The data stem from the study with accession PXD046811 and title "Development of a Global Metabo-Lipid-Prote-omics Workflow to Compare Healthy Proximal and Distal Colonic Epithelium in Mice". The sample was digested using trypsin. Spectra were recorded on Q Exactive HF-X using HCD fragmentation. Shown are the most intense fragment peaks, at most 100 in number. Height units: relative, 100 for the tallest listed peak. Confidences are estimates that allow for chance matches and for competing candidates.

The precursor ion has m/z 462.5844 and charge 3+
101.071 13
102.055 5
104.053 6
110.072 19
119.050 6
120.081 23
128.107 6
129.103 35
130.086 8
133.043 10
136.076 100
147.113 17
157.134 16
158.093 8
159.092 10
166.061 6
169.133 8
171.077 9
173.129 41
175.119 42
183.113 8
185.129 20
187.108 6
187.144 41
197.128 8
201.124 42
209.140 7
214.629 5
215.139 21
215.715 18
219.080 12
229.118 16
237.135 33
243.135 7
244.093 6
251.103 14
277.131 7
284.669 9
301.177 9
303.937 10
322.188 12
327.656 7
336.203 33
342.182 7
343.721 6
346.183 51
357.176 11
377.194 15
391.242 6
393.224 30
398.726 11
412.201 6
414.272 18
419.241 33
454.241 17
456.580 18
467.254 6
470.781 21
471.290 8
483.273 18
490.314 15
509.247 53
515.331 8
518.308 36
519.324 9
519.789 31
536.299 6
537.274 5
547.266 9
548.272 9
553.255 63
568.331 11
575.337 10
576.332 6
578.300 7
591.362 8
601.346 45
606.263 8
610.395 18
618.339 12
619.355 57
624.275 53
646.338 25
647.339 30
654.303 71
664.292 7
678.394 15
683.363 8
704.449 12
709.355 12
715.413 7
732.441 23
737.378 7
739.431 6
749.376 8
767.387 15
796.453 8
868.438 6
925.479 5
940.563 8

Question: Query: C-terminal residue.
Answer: Arginine (R).

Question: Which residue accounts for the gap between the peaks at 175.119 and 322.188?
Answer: The two peaks differ by 147.069; this matches phenylalanine (F), residue mass 147.068.

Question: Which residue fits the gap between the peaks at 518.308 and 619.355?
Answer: For a gap of 101.047, the match is threonine (T), with residue mass 101.048.

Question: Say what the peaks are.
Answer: 175.119 = y1 +R, 322.188 = y2 +F, 393.224 = y3 +A, 553.255 = y4 +C(+57.02), 277.131 = y4^2, 654.303 = y5 +T, 327.656 = y5^2, 767.387 = y6 +L, 868.438 = y7 +T, 419.241 = b3 +RVY, 518.308 = b4 +V, 619.355 = b5 +T, 732.441 = b6 +L, 158.093 = y1-NH3, 749.376 = y6-H2O, 120.081 = b2-NH3^2, 601.346 = b5-H2O, 301.177 = b5-H2O^2, 715.413 = b6-NH3, 391.242 = a3, 490.314 = a4, 591.362 = a5, 704.449 = a6, 456.580 = precursor-H2O^3, 133.043 = imm(C(cam)), 136.076 = imm(Y)

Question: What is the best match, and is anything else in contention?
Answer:
  RVYVTLTC(+57.02)AFR: 0.99

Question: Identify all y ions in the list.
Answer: y1, y2, y3, y4, y5, y6 and y7.

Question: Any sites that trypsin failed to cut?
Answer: Total missed: 1 (after R1).

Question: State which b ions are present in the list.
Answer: b3, b4, b5 and b6.

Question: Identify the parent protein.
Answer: Beta-arrestin-1 (Arrb1, Q8BWG8), residues 52 to 62.